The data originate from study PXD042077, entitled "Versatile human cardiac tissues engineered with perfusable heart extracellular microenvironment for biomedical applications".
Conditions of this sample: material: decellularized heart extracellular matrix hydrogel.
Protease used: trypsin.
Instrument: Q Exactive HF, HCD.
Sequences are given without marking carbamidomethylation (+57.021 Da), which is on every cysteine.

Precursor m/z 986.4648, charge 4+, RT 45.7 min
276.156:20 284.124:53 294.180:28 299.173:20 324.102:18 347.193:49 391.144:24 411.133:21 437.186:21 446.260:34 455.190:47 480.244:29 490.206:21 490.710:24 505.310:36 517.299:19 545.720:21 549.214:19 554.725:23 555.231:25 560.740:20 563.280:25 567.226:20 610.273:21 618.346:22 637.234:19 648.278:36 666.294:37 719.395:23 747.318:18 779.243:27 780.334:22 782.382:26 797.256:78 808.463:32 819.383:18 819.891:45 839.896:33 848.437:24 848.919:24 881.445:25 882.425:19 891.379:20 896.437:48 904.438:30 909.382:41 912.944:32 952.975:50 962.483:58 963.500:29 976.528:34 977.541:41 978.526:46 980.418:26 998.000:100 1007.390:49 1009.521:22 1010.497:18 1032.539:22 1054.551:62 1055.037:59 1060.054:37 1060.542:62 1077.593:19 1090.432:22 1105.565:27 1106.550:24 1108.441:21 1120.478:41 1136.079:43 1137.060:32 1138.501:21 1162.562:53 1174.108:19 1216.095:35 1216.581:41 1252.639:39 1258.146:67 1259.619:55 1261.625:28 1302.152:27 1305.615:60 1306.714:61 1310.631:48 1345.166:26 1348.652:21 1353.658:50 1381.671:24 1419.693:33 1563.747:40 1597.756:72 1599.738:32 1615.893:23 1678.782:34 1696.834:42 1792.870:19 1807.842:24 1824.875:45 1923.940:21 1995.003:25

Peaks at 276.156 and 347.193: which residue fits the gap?
The gap is 71.037, which matches alanine (A), residue mass 71.037.

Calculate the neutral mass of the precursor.
The neutral mass is 3941.830 Da, from (m/z − 1.00728) × 4.

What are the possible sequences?
FTCSAVNEAGTVSTSCYLAVQVSEEFEKETTAVAEK [confident, 99%]

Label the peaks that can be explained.
y2 276.156, internal AVQ 299.173, internal CY 324.102, y3 347.193, b3-H2O 391.144, internal SCY 411.133, internal CYL 437.186, y4 446.260, y5 517.299, b5-H2O 549.214, b5 567.226, y6 618.346, b6-H2O 648.278, b6 666.294, y7 719.395, b7 780.334, y15-H2O^2 839.896, y8 848.437, y15^2 848.919, b8-H2O 891.379, y16-NH3^2 904.438, b8 909.382, y16^2 912.944, y17^2 962.483, y9 976.528, b9 980.418, y18^2 998.000, y19^2 1054.551, y10 1105.565, b11-H2O 1120.478, y20^2 1136.079, b11 1138.501, y21^2 1216.095, y11 1252.639, y22^2 1259.619, y24^2 1353.658, y12 1381.671, y14 1597.756, y15 1696.834, y16-NH3 1807.842, y16 1824.875, y17 1923.940, y18 1995.003
Probable second peptide in the scan: CPDYTCPITFSSPADITILLDGSASVGSHNFDTTKR (4+), giving y4 505.310, b5 637.234, b6 797.256, y7 881.445, b9 1108.441, y10 1162.562, y11 1261.625, y13 1419.693, y15 1563.747, y16 1678.782